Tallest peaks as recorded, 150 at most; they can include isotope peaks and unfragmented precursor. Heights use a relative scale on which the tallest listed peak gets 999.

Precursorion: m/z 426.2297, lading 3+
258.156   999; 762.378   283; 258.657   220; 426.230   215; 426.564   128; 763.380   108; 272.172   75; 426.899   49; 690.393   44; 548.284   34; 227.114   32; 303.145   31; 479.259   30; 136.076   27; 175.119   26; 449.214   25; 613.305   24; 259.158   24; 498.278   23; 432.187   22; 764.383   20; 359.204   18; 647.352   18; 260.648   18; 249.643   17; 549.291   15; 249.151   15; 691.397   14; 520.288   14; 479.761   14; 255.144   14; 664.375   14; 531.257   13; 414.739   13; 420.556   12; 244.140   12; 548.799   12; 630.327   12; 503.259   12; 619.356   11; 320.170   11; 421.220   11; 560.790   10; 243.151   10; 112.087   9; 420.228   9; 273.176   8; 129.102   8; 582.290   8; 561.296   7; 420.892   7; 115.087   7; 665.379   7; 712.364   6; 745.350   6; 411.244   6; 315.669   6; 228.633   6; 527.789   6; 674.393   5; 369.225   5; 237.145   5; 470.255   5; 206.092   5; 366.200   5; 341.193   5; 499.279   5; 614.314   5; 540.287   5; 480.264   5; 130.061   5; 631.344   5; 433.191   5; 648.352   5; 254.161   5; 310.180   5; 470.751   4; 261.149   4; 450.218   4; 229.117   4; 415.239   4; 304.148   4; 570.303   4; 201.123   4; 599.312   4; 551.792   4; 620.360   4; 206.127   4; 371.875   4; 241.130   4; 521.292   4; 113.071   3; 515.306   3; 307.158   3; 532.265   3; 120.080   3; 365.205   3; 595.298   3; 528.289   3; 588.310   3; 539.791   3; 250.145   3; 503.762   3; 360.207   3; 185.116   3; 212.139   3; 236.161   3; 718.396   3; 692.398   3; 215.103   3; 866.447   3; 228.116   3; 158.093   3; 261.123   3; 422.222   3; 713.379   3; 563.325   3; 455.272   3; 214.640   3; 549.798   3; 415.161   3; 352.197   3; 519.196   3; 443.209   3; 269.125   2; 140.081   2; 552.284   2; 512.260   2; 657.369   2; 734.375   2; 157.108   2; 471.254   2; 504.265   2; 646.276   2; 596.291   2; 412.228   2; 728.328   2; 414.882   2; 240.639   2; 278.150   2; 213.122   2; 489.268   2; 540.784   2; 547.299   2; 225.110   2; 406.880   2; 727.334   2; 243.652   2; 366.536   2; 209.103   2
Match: YREVVDSRPR
Probability correct: 0.99
Formula: C54H89N19O17
Precursor error: -0.9 ppm
Order not fixed by the main ion series: none
Annotation:
175.119: y_1
272.172: y_2
214.640: y_3++
515.306: y_4
258.156: y_4++
630.327: y_5
315.669: y_5++
365.205: y_6++
414.739: y_7++
479.259: y_8++
371.875: y_9+++
320.170: b_2
449.214: b_3
225.110: b_3++
548.284: b_4
647.352: b_5
762.378: b_6
503.259: b_8++
157.108: y_1-H2O
158.093: y_1-NH3
254.161: y_2-H2O
255.144: y_2-NH3
411.244: y_3-NH3
206.127: y_3-NH3++
498.278: y_4-NH3
249.151: y_4-H2O++
249.643: y_4-NH3++
613.305: y_5-NH3
307.158: y_5-NH3++
470.255: y_8-H2O++
470.751: y_8-NH3++
548.799: y_9-NH3++
303.145: b_2-NH3
432.187: b_3-NH3
531.257: b_4-NH3
745.350: b_6-NH3
421.220: a_3
520.288: a_4
619.356: a_5
420.228: precursor-H2O+++
420.556: precursor-NH3+++
426.230: precursor+++
201.123: EV-CO internal
215.103: VD internal
229.117: EV internal
244.140: SR internal
341.193: SRP internal
112.087: Imm-R-NH3
136.076: Imm-Y
250.145: y_4-NH3++ 13C
258.657: y_4++ 13C
259.158: y_4++ 13C2
273.176: y_2 13C
304.148: b_2-NH3 13C
415.239: y_7++ 13C
420.892: precursor-NH3+++ 13C
422.222: a_3 13C
426.564: precursor+++ 13C
426.899: precursor+++ 13C2
433.191: b_3-NH3 13C
450.218: b_3 13C
471.254: y_8-NH3++ 13C
479.761: y_8++ 13C
480.264: y_8++ 13C2
499.279: y_4-NH3 13C
503.762: b_8++ 13C
504.265: b_8++ 13C2
521.292: a_4 13C
549.291: b_4 13C
620.360: a_5 13C
648.352: b_5 13C
763.380: b_6 13C
764.383: b_6 13C2

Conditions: Conditions of this sample: run type: standard. The spectra were recorded with HCD fragmentation. No biological sample was used; the peptides were synthesised.